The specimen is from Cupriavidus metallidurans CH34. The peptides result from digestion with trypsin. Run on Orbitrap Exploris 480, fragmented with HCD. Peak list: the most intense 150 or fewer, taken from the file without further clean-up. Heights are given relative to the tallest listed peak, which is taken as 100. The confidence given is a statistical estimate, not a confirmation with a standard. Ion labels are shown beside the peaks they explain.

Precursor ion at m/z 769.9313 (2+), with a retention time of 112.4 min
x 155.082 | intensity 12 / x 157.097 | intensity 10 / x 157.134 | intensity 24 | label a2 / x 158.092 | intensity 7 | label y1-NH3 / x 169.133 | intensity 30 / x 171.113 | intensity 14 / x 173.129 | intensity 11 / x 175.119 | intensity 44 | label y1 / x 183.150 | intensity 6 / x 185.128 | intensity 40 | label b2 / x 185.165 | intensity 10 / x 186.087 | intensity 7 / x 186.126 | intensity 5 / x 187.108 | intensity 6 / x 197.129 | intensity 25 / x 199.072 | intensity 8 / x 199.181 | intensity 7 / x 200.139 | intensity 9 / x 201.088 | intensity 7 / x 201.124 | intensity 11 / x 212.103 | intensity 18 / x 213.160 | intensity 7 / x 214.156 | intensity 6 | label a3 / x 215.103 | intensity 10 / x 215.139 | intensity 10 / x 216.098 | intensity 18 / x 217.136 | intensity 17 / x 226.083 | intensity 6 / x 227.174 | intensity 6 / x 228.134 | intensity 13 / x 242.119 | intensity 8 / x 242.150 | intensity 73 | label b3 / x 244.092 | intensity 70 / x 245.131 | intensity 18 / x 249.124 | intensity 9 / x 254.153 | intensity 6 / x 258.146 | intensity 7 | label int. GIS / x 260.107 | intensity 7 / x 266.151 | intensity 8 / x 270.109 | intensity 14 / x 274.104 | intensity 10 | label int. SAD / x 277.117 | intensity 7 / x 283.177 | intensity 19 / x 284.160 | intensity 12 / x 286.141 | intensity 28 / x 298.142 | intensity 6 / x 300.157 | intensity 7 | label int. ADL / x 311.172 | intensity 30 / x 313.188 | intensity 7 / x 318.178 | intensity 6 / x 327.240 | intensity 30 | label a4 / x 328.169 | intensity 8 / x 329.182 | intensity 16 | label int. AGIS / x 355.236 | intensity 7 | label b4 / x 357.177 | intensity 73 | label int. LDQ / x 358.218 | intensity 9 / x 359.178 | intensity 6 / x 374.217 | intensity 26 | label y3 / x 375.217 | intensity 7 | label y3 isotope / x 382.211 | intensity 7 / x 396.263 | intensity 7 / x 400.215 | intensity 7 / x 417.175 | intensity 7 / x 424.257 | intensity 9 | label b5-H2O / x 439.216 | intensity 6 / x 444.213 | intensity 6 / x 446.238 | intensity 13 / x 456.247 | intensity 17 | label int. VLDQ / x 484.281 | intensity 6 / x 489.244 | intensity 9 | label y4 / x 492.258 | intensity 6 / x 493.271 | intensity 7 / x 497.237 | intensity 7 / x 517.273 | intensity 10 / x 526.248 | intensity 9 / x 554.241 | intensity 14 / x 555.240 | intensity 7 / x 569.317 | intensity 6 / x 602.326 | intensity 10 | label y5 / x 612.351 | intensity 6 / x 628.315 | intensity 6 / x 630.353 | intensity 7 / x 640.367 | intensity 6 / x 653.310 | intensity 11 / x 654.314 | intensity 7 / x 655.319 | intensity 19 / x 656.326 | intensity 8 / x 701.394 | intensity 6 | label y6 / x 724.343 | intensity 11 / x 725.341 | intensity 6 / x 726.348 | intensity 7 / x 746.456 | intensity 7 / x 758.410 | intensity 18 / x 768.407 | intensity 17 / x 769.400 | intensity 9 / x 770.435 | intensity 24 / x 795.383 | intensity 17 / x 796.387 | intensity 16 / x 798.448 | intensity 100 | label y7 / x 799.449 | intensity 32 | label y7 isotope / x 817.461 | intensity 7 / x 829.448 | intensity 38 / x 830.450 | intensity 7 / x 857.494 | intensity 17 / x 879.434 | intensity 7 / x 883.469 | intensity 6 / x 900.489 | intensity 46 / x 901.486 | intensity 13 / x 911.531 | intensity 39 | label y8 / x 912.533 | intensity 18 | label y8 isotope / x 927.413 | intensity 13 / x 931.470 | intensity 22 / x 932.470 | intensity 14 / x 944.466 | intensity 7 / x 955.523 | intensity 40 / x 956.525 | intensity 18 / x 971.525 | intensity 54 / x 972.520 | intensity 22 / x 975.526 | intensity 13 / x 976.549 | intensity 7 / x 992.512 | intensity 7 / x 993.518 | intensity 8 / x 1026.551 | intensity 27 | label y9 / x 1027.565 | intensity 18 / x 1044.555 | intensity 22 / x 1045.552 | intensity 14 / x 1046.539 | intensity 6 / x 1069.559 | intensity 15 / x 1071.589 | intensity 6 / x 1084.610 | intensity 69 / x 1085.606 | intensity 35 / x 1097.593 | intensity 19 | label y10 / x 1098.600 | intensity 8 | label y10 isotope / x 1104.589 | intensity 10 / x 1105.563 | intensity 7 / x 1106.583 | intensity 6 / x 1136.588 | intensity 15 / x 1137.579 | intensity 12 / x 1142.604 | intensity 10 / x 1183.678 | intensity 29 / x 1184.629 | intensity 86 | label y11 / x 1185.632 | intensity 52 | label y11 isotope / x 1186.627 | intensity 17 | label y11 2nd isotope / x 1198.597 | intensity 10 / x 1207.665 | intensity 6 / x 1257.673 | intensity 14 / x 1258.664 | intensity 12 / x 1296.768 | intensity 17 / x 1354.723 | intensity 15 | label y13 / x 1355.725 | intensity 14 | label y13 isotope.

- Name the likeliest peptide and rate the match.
  LAGISADLPVLDQAR
Conf.: almost certain, 99%

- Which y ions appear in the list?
  y1, y3, y4, y5, y6, y7, y8, y9, y10, y11 and y13.

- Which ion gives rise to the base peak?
  mz=798.448; ion=y7; description=the last 7 residues (PVLDQAR), charge 1+

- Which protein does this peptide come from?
  Transcriptional regulator, TetR family (Rmet_4188, Q1LFM1), residues 80 to 94.

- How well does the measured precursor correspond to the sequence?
  Computed m/z 769.9305, giving +1.1 ppm error.